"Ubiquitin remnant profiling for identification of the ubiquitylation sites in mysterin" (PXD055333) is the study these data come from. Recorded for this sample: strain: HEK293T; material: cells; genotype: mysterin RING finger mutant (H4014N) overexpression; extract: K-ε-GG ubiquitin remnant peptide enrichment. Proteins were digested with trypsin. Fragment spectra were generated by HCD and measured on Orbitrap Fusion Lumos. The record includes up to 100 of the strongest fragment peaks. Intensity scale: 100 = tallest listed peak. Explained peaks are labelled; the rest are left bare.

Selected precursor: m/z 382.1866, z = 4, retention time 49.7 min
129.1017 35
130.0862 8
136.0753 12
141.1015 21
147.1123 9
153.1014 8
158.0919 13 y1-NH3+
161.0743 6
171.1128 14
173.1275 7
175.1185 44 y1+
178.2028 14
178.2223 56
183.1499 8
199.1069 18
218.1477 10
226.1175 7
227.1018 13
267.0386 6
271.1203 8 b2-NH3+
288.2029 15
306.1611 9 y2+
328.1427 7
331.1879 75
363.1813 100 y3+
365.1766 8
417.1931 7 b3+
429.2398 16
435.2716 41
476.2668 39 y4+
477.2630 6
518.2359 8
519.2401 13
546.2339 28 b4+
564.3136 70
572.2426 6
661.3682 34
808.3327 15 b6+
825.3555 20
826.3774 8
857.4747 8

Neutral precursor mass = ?
1524.717 Da [(m/z − 1.00728) × 4].

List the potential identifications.
* MREEFDK[GG]IGMR	almost certain, 99%

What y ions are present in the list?
y1, y2, y3 and y4.

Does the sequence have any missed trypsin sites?
Cleavage did not occur after R2; the total is 1.

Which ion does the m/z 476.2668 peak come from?
The peak at m/z 476.2668 is the ion y4+, which here means the last 4 residues (IGMR), charge 1+.

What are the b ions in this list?
b3, b4 and b6.